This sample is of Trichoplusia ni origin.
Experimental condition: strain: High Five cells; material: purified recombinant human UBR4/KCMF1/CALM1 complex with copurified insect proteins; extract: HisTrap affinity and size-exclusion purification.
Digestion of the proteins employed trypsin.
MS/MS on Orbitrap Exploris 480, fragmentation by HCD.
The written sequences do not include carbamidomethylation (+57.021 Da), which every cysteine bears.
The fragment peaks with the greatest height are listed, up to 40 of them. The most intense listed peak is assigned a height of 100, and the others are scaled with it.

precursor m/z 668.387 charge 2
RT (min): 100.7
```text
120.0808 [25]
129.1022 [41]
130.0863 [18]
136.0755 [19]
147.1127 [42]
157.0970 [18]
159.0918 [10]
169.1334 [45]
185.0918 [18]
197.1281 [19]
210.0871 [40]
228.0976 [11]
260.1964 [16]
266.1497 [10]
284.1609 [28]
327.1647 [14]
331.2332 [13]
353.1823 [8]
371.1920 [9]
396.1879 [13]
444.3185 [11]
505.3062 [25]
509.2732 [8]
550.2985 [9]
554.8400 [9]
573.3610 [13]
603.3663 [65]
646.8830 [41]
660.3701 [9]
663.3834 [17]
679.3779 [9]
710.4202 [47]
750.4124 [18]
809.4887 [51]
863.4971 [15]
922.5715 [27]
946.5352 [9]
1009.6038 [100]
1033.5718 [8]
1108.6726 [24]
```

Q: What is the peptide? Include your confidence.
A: [Carbamyl]-SPVSLVHELALK
Confidence: 90%

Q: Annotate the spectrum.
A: y1-H2O 129.1022; y1-NH3 130.0863; y1 147.1127; PV-CO internal 169.1334; PV internal 197.1281; b2-H2O 210.0871; b2 228.0976; y2 260.1964; PVS-H2O internal 266.1497; PVS internal 284.1609; b3 327.1647; y3 331.2332; b4-H2O 396.1879; y4 444.3185; y9 2+ 505.3062; b5-H2O 509.2732; y10 2+ 554.8400; y5 573.3610; y11 2+ 603.3663; y6 710.4202; y7 809.4887; y8 922.5715; y9 1009.6038; y10 1108.6726

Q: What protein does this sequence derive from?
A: Double-stranded RNA-binding protein Staufen homolog 2 (LOC113496517, A0A7E5VTG6), residues 411 to 422.

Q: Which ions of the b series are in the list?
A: b2 and b3.

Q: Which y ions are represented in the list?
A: y1, y2, y3, y4, y5, y6, y7, y8, y9, y10 and y11.

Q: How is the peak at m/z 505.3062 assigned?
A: The peak at m/z 505.3062 belongs to y9 2+, i.e. the last 9 residues (SLVHELALK), charge 2+.